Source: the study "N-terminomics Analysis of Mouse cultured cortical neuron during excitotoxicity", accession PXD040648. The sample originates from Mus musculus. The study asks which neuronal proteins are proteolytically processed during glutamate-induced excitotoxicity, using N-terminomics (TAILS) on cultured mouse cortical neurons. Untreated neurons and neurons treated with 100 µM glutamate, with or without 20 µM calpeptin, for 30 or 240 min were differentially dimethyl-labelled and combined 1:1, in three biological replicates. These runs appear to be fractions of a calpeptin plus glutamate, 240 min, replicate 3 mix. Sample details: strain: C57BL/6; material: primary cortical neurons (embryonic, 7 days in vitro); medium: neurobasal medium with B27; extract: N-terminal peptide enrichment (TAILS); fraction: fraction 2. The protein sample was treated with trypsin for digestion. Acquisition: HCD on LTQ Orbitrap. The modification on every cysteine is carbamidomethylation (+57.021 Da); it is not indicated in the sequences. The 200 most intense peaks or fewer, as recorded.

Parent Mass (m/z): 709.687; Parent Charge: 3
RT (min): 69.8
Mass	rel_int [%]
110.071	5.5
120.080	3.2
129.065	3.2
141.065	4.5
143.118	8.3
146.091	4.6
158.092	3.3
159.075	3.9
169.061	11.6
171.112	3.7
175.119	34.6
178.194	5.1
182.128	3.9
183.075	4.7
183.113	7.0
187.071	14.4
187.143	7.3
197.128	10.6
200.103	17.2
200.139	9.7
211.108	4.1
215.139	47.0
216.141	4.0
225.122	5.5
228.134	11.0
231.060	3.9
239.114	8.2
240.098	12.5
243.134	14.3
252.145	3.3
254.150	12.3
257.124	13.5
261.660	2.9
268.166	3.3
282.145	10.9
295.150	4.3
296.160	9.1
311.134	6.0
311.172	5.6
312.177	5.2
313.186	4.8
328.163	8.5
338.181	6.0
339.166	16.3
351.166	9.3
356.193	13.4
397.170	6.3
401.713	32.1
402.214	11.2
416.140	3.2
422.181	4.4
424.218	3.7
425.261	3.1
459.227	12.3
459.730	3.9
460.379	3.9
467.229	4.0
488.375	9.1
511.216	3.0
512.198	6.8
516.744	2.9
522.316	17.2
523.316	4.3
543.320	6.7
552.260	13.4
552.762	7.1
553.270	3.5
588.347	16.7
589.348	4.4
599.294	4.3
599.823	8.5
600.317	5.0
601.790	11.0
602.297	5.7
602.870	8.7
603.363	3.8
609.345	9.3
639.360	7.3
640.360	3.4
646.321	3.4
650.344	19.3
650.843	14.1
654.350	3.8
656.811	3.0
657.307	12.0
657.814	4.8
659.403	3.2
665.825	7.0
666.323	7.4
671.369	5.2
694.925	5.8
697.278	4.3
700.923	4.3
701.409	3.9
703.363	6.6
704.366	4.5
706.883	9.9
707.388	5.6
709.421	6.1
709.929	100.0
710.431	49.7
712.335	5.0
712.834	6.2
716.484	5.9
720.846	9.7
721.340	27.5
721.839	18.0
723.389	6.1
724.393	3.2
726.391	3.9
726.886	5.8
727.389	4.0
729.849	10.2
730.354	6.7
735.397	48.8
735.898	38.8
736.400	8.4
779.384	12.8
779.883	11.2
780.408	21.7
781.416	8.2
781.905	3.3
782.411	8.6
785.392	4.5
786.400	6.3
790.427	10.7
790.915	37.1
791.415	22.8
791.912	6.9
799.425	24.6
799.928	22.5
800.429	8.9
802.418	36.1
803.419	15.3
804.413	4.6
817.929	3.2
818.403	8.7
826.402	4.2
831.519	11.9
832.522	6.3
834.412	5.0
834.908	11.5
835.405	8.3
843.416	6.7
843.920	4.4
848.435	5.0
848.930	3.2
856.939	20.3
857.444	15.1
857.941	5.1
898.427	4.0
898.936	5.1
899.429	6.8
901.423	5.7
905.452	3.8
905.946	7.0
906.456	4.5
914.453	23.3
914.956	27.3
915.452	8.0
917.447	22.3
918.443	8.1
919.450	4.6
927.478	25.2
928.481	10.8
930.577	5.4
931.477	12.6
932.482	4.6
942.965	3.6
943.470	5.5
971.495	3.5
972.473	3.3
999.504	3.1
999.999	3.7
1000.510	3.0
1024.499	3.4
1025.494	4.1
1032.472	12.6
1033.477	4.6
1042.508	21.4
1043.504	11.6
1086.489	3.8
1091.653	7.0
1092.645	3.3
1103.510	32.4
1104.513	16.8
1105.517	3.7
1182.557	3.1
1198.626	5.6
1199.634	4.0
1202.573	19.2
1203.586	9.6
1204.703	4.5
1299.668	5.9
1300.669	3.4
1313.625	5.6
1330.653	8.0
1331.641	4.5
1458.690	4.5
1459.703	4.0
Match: EGLDDQGLTK(me2)DFGNSPLHR
Confidence: very likely
Mods: dimethylation on K10; Molecular formula: C91H143N27O32; Explained intensity: 37%; Species: Mus musculus; Neutral mass: 2126.039 Da
Assigned peaks: y13 2+ at 735.397 | y13 2+ 13C at 735.898 | y14-NH3 2+ at 790.915 | y1 at 175.119 | y16 2+ 13C at 914.956 | y8 at 927.478 | y14 2+ at 799.425 | y16 2+ at 914.453 | y14-NH3 2+ 13C at 791.415 | y14 2+ 13C at 799.928 | y7 at 780.408 | y9 at 1042.508 | y15 2+ at 856.939 | y11 2+ at 650.344 | y4 at 522.316 | y15 2+ 13C at 857.444 | b2 at 187.071 | y11 2+ 13C at 650.843 | y9 13C at 1043.504 | b2-H2O at 169.061 | b3-H2O at 282.145 | y8 13C at 928.481 | y14-H2O 2+ at 790.427 | y12 2+ at 706.883 | y5 at 609.345 | y14 2+ 13C2 at 800.429 | y10 2+ at 599.823 | y13 2+ 13C2 at 736.400 | y7 13C at 781.416 | y16 2+ 13C2 at 915.452 | y16-NH3 2+ at 905.946 | y14-NH3 2+ 13C2 at 791.912 | b5-H2O at 512.198 | b17-H2O 2+ at 899.429 | b4-H2O at 397.170 | y6 at 723.389 | y11 at 1299.668 | y13-NH3 2+ at 726.886 | y12 2+ 13C at 707.388 | y10 at 1198.626 | Imm-H at 110.071 | y15 2+ 13C2 at 857.941 | y15-NH3 2+ at 848.435 | b7-H2O at 697.278 | y4 13C at 523.316 | y2-NH3 at 295.150 | y9-H2O 13C at 1025.494 | y13-NH3 2+ 13C at 727.389 | y10 13C at 1199.634 | y13-H2O 2+ at 726.391 | a2 at 159.075 | y16-H2O 2+ at 905.452 | y18 2+ 13C at 999.999 | y9-H2O at 1024.499 | y11 13C at 1300.669 | y1-NH3 at 158.092 | int. DDQG at 416.140 | Imm-F at 120.080 | y15-NH3 2+ 13C at 848.930 | y6 13C at 724.393 | y3 at 425.261 | y18 2+ at 999.504 | b11-H2O at 1182.557 | y4 2+ at 261.660